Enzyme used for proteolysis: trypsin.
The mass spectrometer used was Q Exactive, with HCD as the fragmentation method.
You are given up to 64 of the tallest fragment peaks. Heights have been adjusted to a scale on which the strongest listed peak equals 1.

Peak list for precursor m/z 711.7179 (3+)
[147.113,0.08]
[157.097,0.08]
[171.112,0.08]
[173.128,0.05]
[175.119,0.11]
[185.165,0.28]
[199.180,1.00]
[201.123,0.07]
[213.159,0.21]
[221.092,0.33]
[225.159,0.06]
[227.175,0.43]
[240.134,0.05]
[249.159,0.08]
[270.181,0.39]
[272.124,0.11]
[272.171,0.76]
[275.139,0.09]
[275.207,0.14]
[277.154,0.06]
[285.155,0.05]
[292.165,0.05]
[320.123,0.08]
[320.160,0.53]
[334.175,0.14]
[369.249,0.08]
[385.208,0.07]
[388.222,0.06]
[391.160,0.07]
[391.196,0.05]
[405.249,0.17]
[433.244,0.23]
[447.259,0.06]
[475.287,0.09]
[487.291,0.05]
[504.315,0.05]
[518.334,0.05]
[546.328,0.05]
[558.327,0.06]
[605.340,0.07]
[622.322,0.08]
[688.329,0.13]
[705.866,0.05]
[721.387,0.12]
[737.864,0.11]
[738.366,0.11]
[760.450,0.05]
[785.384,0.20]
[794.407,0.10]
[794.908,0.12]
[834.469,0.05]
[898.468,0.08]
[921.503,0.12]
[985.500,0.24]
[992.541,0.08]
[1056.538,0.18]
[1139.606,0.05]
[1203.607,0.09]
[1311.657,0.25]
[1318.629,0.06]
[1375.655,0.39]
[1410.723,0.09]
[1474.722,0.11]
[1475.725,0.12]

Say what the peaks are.
147.113 -> y1, 199.180 -> a2, 227.175 -> b2, 270.181 -> internal-GVL, 272.124 -> internal-VGD, 275.207 -> y2, 320.123 -> internal-GDF, 320.160 -> internal-YGV, 334.175 -> internal-LYG, 369.249 -> internal-GVLV, 385.208 -> internal-LVGD, 391.160 -> internal-GDFA, 433.244 -> internal-LYGV, 447.259 -> b4, 475.287 -> y4, 518.334 -> a5, 546.328 -> b5, 558.327 -> y5-CH4SO, 622.322 -> y5, 688.329 -> y12^2+, 705.866 -> y13-CH4SO^2+, 721.387 -> y6-CH4SO, 737.864 -> y13^2+, 738.366 -> y13^2+ M+1, 785.384 -> y6, 794.407 -> y14^2+, 794.908 -> y14^2+ M+1, 834.469 -> y7-CH4SO, 898.468 -> y7, 921.503 -> y8-CH4SO, 985.500 -> y8, 992.541 -> y9-CH4SO, 1056.538 -> y9, 1139.606 -> y10-CH4SO, 1203.607 -> y10, 1311.657 -> y12-CH4SO, 1318.629 -> y11, 1375.655 -> y12, 1410.723 -> y13-CH4SO, 1474.722 -> y13, 1475.725 -> y13 M+1

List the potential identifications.
LLYGVLVGDFASIYM[+15.9949]AEKK
ID confidence: firm, 99%

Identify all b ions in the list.
b2, b4 and b5.